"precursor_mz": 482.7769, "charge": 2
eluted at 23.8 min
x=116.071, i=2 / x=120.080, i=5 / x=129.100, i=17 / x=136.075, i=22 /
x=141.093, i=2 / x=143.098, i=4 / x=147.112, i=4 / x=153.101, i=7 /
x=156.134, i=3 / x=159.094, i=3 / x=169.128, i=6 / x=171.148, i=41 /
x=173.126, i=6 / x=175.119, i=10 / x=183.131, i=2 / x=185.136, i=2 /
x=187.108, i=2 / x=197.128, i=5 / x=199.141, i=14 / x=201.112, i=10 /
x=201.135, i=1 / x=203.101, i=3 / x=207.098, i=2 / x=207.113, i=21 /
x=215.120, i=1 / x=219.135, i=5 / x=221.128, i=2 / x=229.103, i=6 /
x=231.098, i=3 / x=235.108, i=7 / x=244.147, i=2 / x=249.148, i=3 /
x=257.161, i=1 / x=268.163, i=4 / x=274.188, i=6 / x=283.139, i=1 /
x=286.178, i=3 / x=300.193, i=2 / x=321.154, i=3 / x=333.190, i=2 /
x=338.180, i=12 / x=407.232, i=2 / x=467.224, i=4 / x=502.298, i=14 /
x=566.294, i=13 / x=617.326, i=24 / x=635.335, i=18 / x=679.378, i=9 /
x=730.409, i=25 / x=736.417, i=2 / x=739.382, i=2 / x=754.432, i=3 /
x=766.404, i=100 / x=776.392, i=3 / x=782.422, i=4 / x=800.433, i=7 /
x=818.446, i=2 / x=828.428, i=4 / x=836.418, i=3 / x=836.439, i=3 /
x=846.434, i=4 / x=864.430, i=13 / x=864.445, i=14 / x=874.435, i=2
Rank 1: VVSLVEYR [0.99]
Modified residues: none
Chemical formula: C44H73N11O13
Calculated monoisotopic mass: 963.5389 Da
Neutral mass: 963.539 Da
What each peak is: immonium Y at 136.075, a2 at 171.148, y1 at 175.119, VS internal at 187.108, b2 at 199.141, b3-H2O at 268.163, b3 at 286.178, VSL internal at 300.193, y2-NH3 at 321.154, y2 at 338.180, y3 at 467.224, y4 at 566.294, y5 at 679.378, y6 at 766.404

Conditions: Peptides were produced with trypsin as the protease.